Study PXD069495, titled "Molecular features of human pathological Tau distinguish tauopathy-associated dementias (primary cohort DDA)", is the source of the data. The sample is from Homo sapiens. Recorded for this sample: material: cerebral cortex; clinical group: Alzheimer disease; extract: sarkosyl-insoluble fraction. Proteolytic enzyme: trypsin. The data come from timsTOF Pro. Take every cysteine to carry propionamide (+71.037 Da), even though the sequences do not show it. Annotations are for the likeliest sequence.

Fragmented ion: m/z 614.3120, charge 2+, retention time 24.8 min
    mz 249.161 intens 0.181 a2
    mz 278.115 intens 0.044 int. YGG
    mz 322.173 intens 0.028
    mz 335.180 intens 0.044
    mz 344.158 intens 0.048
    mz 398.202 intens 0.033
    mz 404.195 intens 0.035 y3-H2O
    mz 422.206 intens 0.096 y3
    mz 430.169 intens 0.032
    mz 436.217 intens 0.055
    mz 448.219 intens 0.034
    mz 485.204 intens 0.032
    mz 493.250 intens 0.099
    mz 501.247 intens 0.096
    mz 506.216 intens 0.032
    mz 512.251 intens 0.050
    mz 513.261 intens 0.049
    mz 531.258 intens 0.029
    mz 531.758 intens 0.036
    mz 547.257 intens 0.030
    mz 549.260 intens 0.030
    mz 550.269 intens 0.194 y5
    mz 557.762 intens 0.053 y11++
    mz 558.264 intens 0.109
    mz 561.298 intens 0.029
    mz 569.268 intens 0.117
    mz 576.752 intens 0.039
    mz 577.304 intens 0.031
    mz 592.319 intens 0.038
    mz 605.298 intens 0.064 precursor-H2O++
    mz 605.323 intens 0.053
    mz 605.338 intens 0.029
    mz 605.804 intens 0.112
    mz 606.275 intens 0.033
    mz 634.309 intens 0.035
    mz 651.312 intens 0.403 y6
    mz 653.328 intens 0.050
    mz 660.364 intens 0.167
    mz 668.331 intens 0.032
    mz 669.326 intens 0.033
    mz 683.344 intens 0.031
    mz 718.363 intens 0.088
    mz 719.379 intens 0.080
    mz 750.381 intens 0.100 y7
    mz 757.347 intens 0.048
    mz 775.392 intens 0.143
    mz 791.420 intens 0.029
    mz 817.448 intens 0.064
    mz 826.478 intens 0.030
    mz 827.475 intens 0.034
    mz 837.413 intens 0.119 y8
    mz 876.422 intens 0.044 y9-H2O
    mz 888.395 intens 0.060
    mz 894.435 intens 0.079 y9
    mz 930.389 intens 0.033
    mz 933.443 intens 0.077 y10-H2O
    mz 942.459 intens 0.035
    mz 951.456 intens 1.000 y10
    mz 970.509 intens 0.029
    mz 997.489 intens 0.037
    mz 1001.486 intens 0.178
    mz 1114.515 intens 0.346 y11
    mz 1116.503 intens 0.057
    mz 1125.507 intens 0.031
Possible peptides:
1) IYGGSVTGATCK [99%]
Elemental formula: C52H86N14O18S
Cleavages seen: 8 of 11
Source protein: Triosephosphate isomerase (TPI1, P60174)
Protein's organism: Homo sapiens
Specificity: one end was not made by the enzyme